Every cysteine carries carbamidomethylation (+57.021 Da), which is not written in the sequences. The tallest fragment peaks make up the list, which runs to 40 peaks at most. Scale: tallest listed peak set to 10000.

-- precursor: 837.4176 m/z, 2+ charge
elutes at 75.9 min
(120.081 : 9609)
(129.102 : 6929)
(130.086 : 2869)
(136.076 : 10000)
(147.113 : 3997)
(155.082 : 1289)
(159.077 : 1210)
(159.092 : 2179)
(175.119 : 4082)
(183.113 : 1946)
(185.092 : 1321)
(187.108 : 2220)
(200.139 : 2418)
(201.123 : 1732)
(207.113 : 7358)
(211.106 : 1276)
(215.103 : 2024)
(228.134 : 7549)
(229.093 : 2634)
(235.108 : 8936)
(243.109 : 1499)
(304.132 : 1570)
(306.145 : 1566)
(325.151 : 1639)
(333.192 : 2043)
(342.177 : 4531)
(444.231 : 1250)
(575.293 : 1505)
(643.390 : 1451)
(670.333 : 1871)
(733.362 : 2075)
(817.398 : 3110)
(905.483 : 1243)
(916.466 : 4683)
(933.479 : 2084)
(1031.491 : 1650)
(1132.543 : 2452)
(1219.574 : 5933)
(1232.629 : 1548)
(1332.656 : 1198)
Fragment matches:
| m/z | ion |
|---|---|
| 175.119 | y1 |
| 670.333 | y5 |
| 817.398 | y6 |
| 916.466 | y7 |
| 1031.491 | y8 |
| 1132.543 | y9 |
| 1219.574 | y10 |
| 1332.656 | y11 |
| 228.134 | b2 |
| 342.177 | b3 |
| 211.106 | b2-NH3 |
| 325.151 | b3-NH3 |
| 200.139 | a2 |
| 183.113 | internal-LS-H2O |
| 187.108 | internal-DV-CO |
| 201.123 | internal-LS |
| 207.113 | internal-AY-CO |
| 215.103 | internal-DV |
| 229.093 | internal-NN |
| 235.108 | internal-AY |
| 120.081 | immonium F |
| 136.076 | immonium Y |
Candidates: {"INNLSTDVFFNAYR": "confident"}
Modified residues: none
Calculated monoisotopic mass: 1672.8209 Da
Protein match: HD domain-containing protein (TDE_1299, Q73N57)
Neutral mass: 1672.821 Da

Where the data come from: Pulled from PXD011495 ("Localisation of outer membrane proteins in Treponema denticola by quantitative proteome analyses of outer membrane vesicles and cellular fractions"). Species: Treponema denticola ATCC 35405. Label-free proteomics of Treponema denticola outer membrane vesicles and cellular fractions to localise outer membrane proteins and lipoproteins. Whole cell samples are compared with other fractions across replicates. SDS-PAGE for 6 min, in-gel trypsin digestion, Orbitrap (Q Exactive) LC-MS/MS, label-free quantification with MaxQuant. Recorded for this sample: strain: ATCC 35405. Digestion: trypsin. Tandem mass spectra were obtained on Q Exactive.